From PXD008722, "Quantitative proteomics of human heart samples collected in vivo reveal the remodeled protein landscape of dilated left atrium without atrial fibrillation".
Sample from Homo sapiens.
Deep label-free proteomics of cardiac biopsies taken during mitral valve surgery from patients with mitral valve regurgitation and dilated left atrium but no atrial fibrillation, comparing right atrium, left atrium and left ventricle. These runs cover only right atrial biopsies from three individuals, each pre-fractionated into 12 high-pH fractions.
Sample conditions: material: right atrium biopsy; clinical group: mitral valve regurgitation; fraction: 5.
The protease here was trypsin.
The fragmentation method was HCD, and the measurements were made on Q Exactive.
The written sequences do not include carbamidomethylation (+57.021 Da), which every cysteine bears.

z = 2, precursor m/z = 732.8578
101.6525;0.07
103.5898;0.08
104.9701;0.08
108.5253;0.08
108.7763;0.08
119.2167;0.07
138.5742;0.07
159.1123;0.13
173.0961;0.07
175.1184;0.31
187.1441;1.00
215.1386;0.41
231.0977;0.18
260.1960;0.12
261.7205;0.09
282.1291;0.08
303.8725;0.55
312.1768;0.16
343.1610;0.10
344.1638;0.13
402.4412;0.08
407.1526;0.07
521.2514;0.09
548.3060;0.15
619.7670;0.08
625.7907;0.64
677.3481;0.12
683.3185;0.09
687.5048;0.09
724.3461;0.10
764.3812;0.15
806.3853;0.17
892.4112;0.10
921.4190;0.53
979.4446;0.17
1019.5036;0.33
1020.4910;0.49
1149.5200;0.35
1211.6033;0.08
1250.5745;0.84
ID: TITEVDEEHVHR
Confidence in the match: 99%
Molecular formula: C61H97N19O23; Backbone bonds with an ion: 9 of 11; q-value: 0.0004; From protein: Unconventional myosin-XVIIIb (MYO18B, Q8IUG5); Location: 553-564; Protein's organism: Homo sapiens; Precursor neutral mass: 1463.701 Da
Peak identities: 187.1441 a2, 1250.5745 y10, 625.7907 y10^2, 921.4190 y7, 1020.4910 y8, 215.1386 b2, 1149.5200 y9, 175.1184 y1, 231.0977 internal-TE, 806.3853 y6, 312.1768 y2, 548.3060 y4, 677.3481 y5, 724.3461 precursor-NH3^2